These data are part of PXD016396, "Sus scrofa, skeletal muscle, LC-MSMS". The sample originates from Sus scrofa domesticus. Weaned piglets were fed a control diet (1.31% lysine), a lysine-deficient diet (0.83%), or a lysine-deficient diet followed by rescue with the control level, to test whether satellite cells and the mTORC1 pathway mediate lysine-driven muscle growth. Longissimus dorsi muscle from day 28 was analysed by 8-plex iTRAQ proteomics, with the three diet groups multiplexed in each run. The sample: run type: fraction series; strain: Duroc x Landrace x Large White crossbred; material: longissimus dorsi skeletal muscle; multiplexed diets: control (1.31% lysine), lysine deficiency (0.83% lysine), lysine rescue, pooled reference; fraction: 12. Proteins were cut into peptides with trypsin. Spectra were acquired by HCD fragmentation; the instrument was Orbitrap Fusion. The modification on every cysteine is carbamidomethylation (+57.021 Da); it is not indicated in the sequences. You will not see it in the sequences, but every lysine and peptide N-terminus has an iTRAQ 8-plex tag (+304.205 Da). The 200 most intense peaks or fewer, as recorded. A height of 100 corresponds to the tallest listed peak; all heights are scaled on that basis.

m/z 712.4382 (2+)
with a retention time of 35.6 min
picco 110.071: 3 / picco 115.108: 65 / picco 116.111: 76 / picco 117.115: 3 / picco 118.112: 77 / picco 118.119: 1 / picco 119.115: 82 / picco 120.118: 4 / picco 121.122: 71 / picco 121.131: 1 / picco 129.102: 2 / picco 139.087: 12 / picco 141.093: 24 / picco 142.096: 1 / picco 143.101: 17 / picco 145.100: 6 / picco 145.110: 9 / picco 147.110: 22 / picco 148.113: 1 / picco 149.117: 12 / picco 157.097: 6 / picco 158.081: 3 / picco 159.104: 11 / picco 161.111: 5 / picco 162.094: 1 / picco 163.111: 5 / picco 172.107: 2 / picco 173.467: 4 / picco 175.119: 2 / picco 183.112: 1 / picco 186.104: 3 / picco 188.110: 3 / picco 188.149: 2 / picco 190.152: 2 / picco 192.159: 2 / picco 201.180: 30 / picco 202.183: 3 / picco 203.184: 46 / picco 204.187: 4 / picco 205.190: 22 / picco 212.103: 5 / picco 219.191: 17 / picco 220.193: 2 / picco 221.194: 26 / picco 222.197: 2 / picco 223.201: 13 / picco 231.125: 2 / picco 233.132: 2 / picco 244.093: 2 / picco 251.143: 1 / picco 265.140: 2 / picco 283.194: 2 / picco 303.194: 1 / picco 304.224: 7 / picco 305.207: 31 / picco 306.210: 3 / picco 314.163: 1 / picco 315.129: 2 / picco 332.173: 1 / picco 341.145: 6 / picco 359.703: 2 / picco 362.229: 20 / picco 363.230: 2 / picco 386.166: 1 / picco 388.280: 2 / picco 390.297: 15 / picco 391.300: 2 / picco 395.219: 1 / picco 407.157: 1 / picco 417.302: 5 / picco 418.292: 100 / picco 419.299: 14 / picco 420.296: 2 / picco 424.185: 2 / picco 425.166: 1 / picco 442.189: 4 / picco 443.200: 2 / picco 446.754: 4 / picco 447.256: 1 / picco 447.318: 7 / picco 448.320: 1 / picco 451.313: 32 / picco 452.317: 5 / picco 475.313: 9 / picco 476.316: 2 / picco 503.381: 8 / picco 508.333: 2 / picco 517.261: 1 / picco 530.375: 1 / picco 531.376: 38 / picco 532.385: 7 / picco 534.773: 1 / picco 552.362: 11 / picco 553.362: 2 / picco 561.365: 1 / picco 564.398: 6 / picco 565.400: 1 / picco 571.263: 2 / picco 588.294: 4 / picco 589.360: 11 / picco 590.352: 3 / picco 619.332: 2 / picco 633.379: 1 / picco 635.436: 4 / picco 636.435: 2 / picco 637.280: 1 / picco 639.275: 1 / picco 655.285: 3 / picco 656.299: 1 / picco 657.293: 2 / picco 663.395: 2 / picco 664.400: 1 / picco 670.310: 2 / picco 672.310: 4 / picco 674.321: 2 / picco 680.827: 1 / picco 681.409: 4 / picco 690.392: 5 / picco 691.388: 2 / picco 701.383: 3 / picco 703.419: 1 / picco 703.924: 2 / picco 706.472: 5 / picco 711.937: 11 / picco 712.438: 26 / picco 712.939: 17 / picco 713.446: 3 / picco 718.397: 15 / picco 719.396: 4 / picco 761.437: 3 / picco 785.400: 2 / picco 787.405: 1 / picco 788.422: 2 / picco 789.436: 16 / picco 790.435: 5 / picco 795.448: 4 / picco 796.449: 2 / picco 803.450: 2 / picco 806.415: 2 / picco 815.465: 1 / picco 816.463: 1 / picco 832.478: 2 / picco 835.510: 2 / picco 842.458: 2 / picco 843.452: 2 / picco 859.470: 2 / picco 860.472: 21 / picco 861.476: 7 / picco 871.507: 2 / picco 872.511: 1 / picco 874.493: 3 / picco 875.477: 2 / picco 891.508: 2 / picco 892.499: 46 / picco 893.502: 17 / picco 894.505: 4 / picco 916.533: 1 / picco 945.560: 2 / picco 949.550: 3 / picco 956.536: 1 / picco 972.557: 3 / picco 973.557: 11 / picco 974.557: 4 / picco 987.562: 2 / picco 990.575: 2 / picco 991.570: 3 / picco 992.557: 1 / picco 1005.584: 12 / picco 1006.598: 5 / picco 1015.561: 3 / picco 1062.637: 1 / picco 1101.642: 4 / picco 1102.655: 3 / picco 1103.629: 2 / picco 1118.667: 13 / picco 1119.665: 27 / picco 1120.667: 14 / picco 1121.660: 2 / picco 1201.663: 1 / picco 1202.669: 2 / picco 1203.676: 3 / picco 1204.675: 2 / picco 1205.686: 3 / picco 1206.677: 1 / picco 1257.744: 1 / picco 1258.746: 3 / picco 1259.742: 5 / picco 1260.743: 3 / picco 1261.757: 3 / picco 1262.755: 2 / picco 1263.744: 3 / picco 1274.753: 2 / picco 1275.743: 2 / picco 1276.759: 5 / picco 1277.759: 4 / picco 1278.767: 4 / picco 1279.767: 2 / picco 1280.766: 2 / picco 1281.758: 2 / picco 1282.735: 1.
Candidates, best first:
1. GLNEAALK	confident
PTMs: only the fixed ones
Formula: C49[13C]14H110N16[15N]2O18
Calculated monoisotopic mass: 1422.8656 Da
Explained intensity: 41%
Backbone bonds with an ion: 7 of 7
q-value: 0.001
Order not shown by the fragments: none
Fragment assignments: tag reporter at 115.11 | tag reporter at 116.11 | tag reporter at 117.12 | tag reporter at 118.11 | tag reporter at 118.12 | tag reporter at 119.12 | tag reporter at 120.12 | tag reporter at 121.12 | b1 at 362.23 | b1 iso1 at 363.23 | a2 at 447.32 | a2 iso1 at 448.32 | y1 at 451.31 | y1 iso1 at 452.32 | b2 at 475.31 | b2 iso1 at 476.32 | a3 at 561.37 | y2 at 564.40 | y2 iso1 at 565.40 | b3 at 589.36 | y3 at 635.44 | y3 iso1 at 636.44 | b4-NH3 at 701.38 | p-H2O^2 at 703.42 | p-NH3^2 at 703.92 | y4 at 706.47 | p^2 at 712.44 | p^2 iso1 at 712.94 | p^2 iso2 at 713.45 | b4 at 718.40 | b4 iso1 at 719.40 | a5 at 761.44 | b5 at 789.44 | b5 iso1 at 790.44 | a6 at 832.48 | y5 at 835.51 | b6-H2O at 842.46 | b6 at 860.47 | b6 iso1 at 861.48 | a7 at 945.56 | y6 at 949.55 | b7-NH3 at 956.54 | b7 at 973.56 | b7 iso1 at 974.56 | y7 at 1062.64